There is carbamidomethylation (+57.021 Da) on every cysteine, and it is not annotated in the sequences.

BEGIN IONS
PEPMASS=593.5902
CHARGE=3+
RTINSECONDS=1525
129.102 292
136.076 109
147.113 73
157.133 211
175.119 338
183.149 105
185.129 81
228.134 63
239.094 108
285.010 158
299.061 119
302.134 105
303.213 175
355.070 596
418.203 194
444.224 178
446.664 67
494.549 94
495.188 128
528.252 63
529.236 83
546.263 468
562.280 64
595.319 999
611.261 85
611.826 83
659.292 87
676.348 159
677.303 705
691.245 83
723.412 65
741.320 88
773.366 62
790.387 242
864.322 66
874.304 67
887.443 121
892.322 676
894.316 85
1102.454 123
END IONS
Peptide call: DSCRGDSGGPLMQQDR (confidence 90%)
Elemental formula: C67H111N25O28S2
Matched intensity: 49%
Species: Nasonia vitripennis
Observed mass: 1777.749 Da
Order not shown by the fragments: D1-D6, S7-G9, Q14-D15
Marked peaks: y1 175.119, y3 418.203, y4 546.263, y5 677.303, y6 790.387, y7 887.443, y7²⁺ 444.224, b6 691.245, b9 892.322, b9²⁺ 446.664, b10²⁺ 495.188, b11 1102.454, y4-H2O 528.252, y4-NH3 529.236, y5-H2O 659.292, y6-NH3 773.366, b9-H2O 874.304, a9 864.322

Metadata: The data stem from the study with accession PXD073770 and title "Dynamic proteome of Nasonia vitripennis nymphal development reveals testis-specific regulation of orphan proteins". Organism: Nasonia vitripennis. Proteins were proteolysed with trypsin. Mass spectrometer used: Q Exactive HF.